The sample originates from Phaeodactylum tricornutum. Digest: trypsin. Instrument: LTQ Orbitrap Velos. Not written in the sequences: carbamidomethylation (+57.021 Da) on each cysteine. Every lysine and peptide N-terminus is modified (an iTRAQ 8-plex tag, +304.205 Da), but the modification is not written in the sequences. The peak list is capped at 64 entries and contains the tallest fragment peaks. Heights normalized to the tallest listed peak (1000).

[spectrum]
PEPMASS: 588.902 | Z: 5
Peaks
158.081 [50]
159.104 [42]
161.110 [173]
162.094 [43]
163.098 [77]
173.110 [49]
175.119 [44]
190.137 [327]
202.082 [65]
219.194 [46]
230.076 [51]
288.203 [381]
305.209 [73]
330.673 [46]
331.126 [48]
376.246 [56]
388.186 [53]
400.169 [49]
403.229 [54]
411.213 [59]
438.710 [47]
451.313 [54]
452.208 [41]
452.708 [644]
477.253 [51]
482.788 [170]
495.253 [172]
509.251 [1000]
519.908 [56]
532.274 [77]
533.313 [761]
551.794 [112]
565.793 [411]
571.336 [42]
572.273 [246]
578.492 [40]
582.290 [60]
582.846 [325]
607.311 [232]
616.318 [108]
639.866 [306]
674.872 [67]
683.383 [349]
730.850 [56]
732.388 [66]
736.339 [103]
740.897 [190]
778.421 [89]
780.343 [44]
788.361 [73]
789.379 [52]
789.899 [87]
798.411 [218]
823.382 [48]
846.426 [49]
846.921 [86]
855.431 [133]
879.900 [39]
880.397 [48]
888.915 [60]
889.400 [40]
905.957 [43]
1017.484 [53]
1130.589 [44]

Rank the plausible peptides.
AHM(ox)DELLTNDDSNVTKEDLR - confident

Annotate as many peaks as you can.
175.119 y_1
202.082 internal SN
230.076 internal ND
288.203 y_2
305.209 whole tag
330.673 b_3 2+
331.126 internal TND
376.246 b_1
388.186 b_4 2+
403.229 y_3
452.708 b_5 2+
482.788 y_5 2+
509.251 b_6 2+
532.274 y_4
533.313 y_6 2+
565.793 b_7 2+
582.846 y_7 2+
607.311 b_8-H2O 2+
616.318 b_8 2+
639.866 y_8 2+
674.872 y_9-NH3 2+
683.383 y_9 2+
730.850 b_10 2+
732.388 y_10-NH3 2+
740.897 y_10 2+
778.421 internal TKED
788.361 b_11 2+
789.899 y_11-NH3 2+
798.411 y_11 2+
846.426 y_12-H2O 2+
846.921 y_12-NH3 2+
855.431 y_12 2+
879.900 b_13-H2O 2+
880.397 b_13-NH3 2+
888.915 b_13 2+
905.957 y_13 2+
1017.484 b_6
1130.589 b_7

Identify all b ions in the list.
b1, b3, b4, b5, b6, b7, b8, b10, b11 and b13.